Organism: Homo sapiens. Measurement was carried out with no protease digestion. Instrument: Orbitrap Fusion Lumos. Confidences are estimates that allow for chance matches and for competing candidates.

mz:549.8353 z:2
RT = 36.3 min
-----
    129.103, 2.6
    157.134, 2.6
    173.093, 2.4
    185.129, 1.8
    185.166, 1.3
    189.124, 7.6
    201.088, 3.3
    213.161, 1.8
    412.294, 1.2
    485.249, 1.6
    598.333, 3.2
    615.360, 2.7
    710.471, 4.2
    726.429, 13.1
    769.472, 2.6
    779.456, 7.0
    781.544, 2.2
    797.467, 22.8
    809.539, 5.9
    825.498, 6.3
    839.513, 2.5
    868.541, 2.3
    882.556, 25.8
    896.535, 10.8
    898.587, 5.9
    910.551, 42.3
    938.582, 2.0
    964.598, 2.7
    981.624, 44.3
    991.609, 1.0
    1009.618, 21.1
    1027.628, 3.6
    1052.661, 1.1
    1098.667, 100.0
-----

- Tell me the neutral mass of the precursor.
  1097.656 Da, obtained as 2 × (m/z − 1.00728).

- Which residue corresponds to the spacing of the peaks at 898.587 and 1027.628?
  The gap equals 129.041 and corresponds to glutamate (E), which has a residue mass of 129.043.

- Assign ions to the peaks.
  a2 173.093; y2 189.124; b2 201.088; int(KAIV) 412.294; b4 485.249; b5 598.333; b6 726.429; a7 769.472; b7-H2O 779.456; b7 797.467; a8 882.556; y8 898.587; b8 910.551; a9 981.624; b9-H2O 991.609; b9 1009.618; y9 1027.628; precursor 1098.667

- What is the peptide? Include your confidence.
  AEQRLKAIVA 0.99

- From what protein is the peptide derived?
  Conserved oligomeric Golgi complex subunit 4 (COG4, Q9H9E3), residues 191 to 200.

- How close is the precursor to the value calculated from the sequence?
  Calculated m/z 549.8351 implies an error of +0.3 ppm.

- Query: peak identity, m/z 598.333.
  That peak, m/z 598.333, is b5: the first 5 residues (AEQRL), charge 1+.

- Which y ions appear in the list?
  y2, y8 and y9.